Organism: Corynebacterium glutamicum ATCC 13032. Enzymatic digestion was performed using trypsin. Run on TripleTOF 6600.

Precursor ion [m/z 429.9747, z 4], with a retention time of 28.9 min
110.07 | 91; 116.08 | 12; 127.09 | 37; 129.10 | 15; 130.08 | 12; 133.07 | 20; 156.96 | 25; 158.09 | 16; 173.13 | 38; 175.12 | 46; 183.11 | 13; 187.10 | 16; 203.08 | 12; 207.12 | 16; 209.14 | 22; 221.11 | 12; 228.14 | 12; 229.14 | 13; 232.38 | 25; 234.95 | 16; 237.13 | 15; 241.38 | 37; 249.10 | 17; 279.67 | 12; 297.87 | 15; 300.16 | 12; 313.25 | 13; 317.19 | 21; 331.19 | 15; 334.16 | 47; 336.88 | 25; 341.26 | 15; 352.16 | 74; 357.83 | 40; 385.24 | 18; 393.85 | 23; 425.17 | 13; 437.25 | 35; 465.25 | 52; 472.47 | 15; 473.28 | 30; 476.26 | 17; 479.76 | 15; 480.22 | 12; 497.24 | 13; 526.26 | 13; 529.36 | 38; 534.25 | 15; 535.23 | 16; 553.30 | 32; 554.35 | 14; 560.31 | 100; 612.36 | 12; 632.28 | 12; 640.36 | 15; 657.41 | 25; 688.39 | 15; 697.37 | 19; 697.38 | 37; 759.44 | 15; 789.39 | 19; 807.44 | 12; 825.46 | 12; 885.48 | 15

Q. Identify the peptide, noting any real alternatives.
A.
  HVDILQADQHSAQVR (99%)

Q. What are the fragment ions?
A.
175.12: y1
473.28: y4
560.31: y5
697.37: y6
237.13: b2
352.16: b3
465.25: b4
158.09: y1-NH3
497.24: y9-H2O^2
334.16: b3-H2O
688.39: b6-H2O
209.14: a2
437.25: a4
110.07: imm(H)

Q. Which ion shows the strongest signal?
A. The peak at m/z 560.31 is assigned to y5, which represents the last 5 residues (SAQVR), charge 1+.

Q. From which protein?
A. Diaminopimelate epimerase (dapF, Q8NP73), residues 115 to 129.

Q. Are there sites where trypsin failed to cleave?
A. There are none.